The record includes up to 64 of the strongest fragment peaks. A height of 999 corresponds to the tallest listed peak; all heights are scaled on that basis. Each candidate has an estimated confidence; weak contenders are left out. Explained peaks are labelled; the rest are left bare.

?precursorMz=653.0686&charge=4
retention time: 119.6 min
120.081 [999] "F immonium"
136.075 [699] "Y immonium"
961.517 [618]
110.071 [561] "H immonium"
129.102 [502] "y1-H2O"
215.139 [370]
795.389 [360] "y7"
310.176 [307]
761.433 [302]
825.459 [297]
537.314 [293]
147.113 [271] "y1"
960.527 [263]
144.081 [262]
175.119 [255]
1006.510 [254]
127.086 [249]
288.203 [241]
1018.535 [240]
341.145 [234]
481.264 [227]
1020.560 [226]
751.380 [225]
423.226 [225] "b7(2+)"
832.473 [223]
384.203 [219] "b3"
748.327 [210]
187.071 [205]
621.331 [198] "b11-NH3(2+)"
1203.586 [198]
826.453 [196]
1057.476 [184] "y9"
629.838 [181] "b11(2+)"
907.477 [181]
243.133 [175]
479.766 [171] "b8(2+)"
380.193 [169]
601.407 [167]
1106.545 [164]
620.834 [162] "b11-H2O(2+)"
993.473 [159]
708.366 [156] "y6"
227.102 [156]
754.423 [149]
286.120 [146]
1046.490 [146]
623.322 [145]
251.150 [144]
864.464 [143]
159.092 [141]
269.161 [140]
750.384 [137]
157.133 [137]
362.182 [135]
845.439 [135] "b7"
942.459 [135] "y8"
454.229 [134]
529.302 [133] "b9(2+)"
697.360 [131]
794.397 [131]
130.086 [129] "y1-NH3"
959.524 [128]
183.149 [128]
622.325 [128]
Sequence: VFHPNIHIVSNYMDFSEDGFLK
Chance of being right: 99%
Mods: none
Chemical formula: C121H173N29O34S
Error: +1.2 ppm
Precursor neutral mass: 2608.245 Da
Probable co-eluting peptide: LIHFSGVALGEAC[+57.0215]TIVLR, 3+, precursor 652.70. Ions: y1 175.12, y2 288.20, y5 601.41, b7 754.42, y6 761.43, b8 825.46, y7 832.47, y8 961.52, y9 1018.54

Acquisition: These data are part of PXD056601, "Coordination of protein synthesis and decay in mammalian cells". Sample organism: Mus musculus. Proteins were cut into peptides with trypsin. Note that the data were acquired on Orbitrap Exploris 480 with HCD fragmentation.